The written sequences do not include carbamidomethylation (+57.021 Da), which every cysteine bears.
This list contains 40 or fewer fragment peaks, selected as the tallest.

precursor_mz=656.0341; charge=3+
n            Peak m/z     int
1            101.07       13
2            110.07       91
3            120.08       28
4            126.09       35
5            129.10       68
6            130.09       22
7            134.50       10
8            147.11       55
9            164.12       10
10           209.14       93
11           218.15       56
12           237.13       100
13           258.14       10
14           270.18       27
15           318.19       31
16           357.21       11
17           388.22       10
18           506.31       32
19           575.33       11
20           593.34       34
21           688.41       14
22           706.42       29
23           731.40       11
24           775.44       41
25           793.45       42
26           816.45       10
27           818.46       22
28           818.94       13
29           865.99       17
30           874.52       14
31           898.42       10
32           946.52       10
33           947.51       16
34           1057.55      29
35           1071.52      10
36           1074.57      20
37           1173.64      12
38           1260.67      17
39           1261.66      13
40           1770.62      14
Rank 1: HVVK[+42.0106]SISVQQEKETIAK
Confidence: very strong, 99%
Molecular formula: C86H148N24O28 | Intensity explained: 85% | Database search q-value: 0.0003 | Protein's organism: Mus musculus | Neutral mass: 1965.080 Da
Fragment ions: {"y1": 147.11, "y2": 218.15, "y7": 818.46, "y8": 946.52, "y9": 1074.57, "y10": 1173.64, "y11": 1260.67, "b2": 237.13, "b4": 506.31, "b5": 593.34, "b6": 706.42, "b7": 793.45, "y1-H2O": 129.10, "y1-NH3": 130.09, "y9-NH3": 1057.55, "b3-H2O": 318.19, "b5-H2O": 575.33, "b6-H2O": 688.41, "b7-H2O": 775.44, "b7-H2O++": 388.22, "b8-H2O": 874.52, "a2": 209.14, "int K[+42.0106]S": 258.14, "int VK[+42.0106]": 270.18, "int VK[+42.0106]S": 357.21, "imm(Q)": 101.07, "imm(H)": 110.07, "imm(K(ac)-NH3)": 126.09}

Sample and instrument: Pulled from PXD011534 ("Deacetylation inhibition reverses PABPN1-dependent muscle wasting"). Species: Mus musculus. Conditions of this sample: genotype: PABPN1 knockdown (shRNA); extract: acetyl-lysine peptide enrichment. The protease here was trypsin. MS used: Q Exactive.